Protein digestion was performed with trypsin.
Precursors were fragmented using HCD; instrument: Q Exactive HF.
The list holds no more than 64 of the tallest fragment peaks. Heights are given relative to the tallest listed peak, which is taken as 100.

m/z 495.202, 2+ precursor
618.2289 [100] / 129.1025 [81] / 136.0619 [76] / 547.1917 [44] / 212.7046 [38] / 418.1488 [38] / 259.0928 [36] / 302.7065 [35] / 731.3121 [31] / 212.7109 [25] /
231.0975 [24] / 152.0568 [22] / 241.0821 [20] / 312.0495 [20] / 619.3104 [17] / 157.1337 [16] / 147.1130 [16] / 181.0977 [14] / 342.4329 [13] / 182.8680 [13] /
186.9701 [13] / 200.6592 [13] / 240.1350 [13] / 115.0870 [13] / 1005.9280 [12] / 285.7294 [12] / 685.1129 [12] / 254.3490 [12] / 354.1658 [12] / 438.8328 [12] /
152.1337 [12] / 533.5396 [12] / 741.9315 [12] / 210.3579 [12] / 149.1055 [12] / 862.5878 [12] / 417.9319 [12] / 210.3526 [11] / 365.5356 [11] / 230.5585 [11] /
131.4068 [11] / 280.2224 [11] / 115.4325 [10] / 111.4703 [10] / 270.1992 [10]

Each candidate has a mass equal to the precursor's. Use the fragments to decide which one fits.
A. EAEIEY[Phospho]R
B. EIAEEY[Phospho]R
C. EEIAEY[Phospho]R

Answer: C

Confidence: secure
Ions assigned:
- 231.0975: a2
- 241.0821: b2-H2O
- 259.0928: b2
- 354.1658: b3-H2O
- 418.1488: y2
- 547.1917: y3
- 618.2289: y4
- 731.3121: y5